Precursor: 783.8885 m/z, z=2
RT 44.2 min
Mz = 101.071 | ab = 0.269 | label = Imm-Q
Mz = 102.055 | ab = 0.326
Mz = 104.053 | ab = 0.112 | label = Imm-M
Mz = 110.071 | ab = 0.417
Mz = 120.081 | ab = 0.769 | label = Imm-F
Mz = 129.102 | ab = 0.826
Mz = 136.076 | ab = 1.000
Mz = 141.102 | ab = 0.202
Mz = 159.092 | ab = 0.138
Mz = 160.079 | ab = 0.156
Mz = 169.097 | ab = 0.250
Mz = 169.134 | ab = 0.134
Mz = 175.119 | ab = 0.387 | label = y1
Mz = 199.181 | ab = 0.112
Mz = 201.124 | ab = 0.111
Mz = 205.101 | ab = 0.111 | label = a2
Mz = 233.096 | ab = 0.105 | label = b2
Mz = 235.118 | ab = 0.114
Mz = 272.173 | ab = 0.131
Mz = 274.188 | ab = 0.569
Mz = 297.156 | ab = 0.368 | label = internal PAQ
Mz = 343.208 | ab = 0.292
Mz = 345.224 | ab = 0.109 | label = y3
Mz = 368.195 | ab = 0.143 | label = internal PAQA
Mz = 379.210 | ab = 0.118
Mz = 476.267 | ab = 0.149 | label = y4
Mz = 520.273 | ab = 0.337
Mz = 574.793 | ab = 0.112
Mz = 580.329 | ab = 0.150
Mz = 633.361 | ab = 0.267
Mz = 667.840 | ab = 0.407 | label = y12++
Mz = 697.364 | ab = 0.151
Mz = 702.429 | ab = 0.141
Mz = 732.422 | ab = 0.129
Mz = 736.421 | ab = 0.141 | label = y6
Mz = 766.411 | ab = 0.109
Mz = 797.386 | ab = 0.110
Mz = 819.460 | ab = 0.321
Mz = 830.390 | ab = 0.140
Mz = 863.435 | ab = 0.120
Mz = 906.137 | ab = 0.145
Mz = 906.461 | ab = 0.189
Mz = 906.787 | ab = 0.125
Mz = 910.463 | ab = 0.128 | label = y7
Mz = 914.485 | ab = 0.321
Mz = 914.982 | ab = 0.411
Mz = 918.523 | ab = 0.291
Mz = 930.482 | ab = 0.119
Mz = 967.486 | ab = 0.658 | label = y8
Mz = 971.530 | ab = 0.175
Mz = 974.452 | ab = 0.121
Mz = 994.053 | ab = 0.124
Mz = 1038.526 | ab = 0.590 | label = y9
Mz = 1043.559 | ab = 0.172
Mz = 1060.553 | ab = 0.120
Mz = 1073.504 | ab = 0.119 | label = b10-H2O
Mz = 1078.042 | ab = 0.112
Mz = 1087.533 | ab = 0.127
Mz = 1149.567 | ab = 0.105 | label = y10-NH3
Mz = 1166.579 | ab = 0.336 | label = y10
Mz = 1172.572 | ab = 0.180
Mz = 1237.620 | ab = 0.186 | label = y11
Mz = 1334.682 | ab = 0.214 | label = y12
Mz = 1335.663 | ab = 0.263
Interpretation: MTPAQAGC[Propionamide]FLMGLR (confidence 0.90)
Chemical formula: C67H111N19O18S3
Calculated monoisotopic mass: 1565.7517 Da
Mass error: +6.9 ppm
Bonds covered: 10 of 13
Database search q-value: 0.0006
From protein: Anthranilate phosphoribosyltransferase (trpD, B2ULG6)
Location: 231-244
Taxon: Akkermansia muciniphila
Precursor neutral mass: 1565.762 Da
Residues whose order the peaks leave open: M1-T2, F9-L10, G12-L13

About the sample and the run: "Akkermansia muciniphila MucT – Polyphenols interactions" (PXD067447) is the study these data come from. Material from Akkermansia muciniphila ATCC BAA-835 was analysed. Experimental condition: strain: MucT (ATCC BAA-835); material: cells; medium: basal medium; treatment: vehicle control; time: 12 h. Protease: trypsin. These are HCD spectra acquired on Orbitrap Exploris 480.